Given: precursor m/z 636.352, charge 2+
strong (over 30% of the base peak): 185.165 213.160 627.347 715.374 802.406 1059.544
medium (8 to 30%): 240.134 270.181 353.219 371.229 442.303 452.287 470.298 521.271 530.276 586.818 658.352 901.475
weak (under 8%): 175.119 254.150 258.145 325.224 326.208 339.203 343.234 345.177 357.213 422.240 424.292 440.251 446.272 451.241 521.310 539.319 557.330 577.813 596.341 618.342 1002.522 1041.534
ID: VLGTVSGPDSLAR
Certainty: 0.99
Competing matches: none in contention
Formula: C54H94N16O19 | Monoisotopic mass: 1270.6881 Da | Cleavages seen: 9 of 12 | Precursor neutral mass: 1270.689 Da | Residues the ladder does not order: P8-D9, S10-A12
Assignments:
175.119 → y1
185.165 → a2
213.160 → b2
240.134 → internal GTV-H2O
258.145 → internal GTV
270.181 → b3
343.234 → a4
345.177 → internal GTVS
353.219 → b4-H2O
371.229 → b4
442.303 → a5
446.272 → y4
451.241 → y9 2+
452.287 → b5-H2O
470.298 → b5
521.271 → y11-H2O 2+
530.276 → y11 2+
539.319 → b6-H2O
557.330 → b6
577.813 → y12-H2O 2+
586.818 → y12 2+
596.341 → b7-H2O
627.347 → precursor-H2O 2+
658.352 → y6
715.374 → y7
802.406 → y8
901.475 → y9
1002.522 → y10
1041.534 → y11-H2O
1059.544 → y11

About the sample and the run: Recorded for this sample: run type: standard. The spectra were recorded with HCD fragmentation. Sample: chemically synthesised peptides.